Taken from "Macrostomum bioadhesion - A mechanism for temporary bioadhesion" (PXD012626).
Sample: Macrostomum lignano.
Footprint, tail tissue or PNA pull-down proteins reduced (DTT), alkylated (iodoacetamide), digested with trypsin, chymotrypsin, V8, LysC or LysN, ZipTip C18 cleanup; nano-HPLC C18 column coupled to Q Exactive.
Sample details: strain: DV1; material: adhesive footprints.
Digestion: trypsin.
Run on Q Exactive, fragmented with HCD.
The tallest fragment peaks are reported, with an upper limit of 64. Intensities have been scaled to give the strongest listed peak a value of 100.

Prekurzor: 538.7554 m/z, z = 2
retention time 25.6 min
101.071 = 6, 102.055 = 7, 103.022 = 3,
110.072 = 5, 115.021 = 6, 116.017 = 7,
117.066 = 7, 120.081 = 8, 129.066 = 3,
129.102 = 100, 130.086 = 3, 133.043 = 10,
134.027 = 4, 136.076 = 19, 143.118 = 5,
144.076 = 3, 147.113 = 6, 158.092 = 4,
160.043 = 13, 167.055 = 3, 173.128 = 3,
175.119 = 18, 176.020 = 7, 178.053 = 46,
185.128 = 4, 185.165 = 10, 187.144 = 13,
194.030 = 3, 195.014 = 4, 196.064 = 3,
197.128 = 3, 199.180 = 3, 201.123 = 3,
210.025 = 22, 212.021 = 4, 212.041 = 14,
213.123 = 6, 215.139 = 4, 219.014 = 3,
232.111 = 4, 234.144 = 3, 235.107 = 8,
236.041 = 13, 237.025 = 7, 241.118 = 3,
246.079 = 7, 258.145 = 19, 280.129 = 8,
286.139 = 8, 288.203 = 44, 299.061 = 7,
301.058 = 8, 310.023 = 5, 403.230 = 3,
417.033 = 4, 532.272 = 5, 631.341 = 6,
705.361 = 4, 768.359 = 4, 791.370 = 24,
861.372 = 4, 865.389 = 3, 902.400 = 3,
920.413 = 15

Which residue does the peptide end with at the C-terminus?
R (arginine).

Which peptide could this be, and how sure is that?
1. (+57.02)-VEC(+57.02)VEDIR, very likely, 90%

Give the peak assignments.
a1 = 129.102; y2 = 288.203; y6 = 791.370; a2 = 258.145; y1 = 175.119; y7 = 920.413; Imm-C(cam) = 133.043; b2 = 286.139; Imm-E = 102.055; y5 = 631.341; y4 = 532.272; y1-17 = 158.092; y3 = 403.230; b7 = 902.400

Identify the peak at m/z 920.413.
Ion: y7. m/z: 920.413. Corresponds to the last 7 residues (ECVEDIR), charge 1+.

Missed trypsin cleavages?
None present.

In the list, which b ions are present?
b2 and b7.

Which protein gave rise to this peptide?
VWFA domain-containing protein (A0A1I8G8D6), residues 2116 to 2123 (not unique: other genes encoding it, 1).